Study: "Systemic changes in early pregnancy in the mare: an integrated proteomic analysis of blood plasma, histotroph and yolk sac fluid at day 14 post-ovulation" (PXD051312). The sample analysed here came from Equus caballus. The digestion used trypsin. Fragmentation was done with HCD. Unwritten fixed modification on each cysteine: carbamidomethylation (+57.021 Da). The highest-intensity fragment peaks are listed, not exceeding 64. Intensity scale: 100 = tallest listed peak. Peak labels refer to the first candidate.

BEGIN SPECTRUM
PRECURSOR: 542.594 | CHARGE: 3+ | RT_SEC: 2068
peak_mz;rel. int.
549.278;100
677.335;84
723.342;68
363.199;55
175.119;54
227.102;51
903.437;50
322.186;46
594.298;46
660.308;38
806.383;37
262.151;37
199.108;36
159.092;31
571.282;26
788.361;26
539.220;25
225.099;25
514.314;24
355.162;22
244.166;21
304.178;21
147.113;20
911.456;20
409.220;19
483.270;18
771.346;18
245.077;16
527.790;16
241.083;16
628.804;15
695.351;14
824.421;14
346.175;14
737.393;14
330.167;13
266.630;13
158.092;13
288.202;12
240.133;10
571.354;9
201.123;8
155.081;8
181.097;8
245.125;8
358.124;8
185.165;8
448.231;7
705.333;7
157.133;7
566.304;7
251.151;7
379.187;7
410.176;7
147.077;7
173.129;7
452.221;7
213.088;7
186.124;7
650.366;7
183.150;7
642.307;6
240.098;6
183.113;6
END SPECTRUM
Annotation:
157.133	a2
158.092	y1-NH3
159.092	imm W
175.119	y1
199.108	internal EP-CO
225.099	internal HS
227.102	internal EP
245.125	y2-NH3
251.151	internal IH
262.151	y2
266.630	y4-NH3²⁺
304.178	b3-H2O
322.186	b3
330.167	y5-H2O²⁺
346.175	y3-NH3
355.162	internal QEP
363.199	y3
409.220	b4
410.176	internal HSGQ
448.231	b5-H2O
452.221	y7²⁺
549.278	y4
566.304	a6
594.298	b6
660.308	y5-NH3
677.335	y5
695.351	a7
705.333	b7-H2O
723.342	b7
788.361	y6-H2O
806.383	y6
903.437	y7
Putative peptide: AIHSGQEPEQWTSR
Estimated confidence: high
Mods: none; Chemical formula: C69H104N22O24; Explained intensity: 71%; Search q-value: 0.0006; Protein match: Cystathionine gamma-lyase (CTH, A0A9L0R180); Location: 49-62; Organism: Equus caballus; Measured neutral mass: 1624.760 Da; Specificity: one end was not made by the enzyme